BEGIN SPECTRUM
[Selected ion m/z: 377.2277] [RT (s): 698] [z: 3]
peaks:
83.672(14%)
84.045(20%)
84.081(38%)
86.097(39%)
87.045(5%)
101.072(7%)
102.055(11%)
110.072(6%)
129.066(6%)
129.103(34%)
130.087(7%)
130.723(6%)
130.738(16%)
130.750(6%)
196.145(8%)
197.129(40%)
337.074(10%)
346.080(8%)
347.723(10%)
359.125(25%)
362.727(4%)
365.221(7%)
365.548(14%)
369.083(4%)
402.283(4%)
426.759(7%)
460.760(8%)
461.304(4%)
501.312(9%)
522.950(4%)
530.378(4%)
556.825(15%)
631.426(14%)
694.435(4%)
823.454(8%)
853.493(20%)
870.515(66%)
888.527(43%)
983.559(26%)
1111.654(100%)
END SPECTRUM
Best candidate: QLEQTKRVK
Chance of being right: 0.99
Chemical formula: C48H88N16O15
Theoretical neutral mass: 1128.6615 Da
Precursor error: -0.2 ppm
Explained intensity: 47%
Bond coverage: 6 of 8
Protein: Myosin-9 (MYH9, P35579)
Taxon: Homo sapiens
Residues whose order the peaks leave open: E3-Q4, R7-V8
Annotated peaks:
84.045,imm E-H2O
84.081,imm K-NH3
86.097,imm L/I
101.072,a1
102.055,imm E
129.103,y1-H2O
130.087,y1-NH3
402.283,y3
501.312,y8^2
530.378,y4
631.426,y5
870.515,y7-H2O
888.527,y7
983.559,b8

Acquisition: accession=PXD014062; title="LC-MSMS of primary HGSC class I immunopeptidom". Species of origin: Homo sapiens. The experiment did not involve protease digestion of the sample. The mass spectrometer was Q Exactive HF.